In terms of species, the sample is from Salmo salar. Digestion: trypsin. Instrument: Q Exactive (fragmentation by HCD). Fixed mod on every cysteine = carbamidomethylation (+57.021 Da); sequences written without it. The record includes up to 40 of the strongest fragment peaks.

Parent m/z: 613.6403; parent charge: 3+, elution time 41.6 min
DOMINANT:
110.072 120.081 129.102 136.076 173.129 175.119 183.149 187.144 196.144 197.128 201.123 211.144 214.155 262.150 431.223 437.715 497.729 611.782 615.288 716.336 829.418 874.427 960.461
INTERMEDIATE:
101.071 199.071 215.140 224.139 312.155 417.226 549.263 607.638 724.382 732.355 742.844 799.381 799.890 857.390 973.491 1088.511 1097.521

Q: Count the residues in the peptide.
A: The peptide is 14 residues long.

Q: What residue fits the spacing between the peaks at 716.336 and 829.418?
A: That is a gap of 113.082, so it matches leucine or isoleucine (L/I) (residue mass 113.084).

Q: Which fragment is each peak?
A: 101.071 a1, 110.072 Imm-H, 136.076 Imm-Y, 175.119 y1, 187.144 internal IT-CO, 197.128 internal IT-H2O, 214.155 a2, 215.140 internal IT, 224.139 b2-H2O, 431.223 b7-H2O^2, 549.263 y8^2, 607.638 precursor-H2O^3, 615.288 y4, 716.336 y5, 724.382 b6-H2O, 742.844 y11^2, 799.381 y12^2, 799.890 y12^2 M+1, 829.418 y6, 960.461 y7, 1097.521 y8

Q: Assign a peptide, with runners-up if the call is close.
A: QLLNCLHMITYYNR
Conf.: 99%